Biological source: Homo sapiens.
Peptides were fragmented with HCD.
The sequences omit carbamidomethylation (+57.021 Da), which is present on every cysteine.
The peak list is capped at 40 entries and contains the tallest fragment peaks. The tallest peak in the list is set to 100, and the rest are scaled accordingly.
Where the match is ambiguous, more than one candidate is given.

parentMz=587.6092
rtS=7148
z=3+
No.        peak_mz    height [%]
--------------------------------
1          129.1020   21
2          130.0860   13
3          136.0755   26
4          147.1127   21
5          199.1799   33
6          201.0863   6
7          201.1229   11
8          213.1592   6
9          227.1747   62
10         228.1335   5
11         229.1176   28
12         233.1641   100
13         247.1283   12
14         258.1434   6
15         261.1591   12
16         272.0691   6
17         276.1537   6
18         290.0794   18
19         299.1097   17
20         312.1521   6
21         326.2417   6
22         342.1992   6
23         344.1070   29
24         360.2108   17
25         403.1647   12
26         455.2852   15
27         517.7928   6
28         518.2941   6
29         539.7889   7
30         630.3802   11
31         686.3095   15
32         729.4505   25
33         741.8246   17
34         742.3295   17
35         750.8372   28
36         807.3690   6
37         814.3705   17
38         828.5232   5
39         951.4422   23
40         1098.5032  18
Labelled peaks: y1 +K at 147.11; y2 +E at 276.15; y6 at 814.37; y7 +H at 951.44; y8 +F at 1098.50; y10++ +CI at 686.31; y11++ +E at 750.84; y12++ +I at 807.37; b2 +FI at 261.16; y1-H2O at 129.10; y1-NH3 at 130.09; y2-H2O at 258.14; y11-H2O++ at 741.82; y11-NH3++ at 742.33; a2 at 233.16; EC-H2O internal at 272.07; EC internal at 290.08; IEC internal at 403.16; Y immonium at 136.08
Likeliest peptide: FIECIFHFNNYEK
Reliability: very high, 99%
Mods: only the fixed ones
Precursor mass error: +1.7 ppm
Bond coverage: 8 of 12
Neutral mass: 1759.806 Da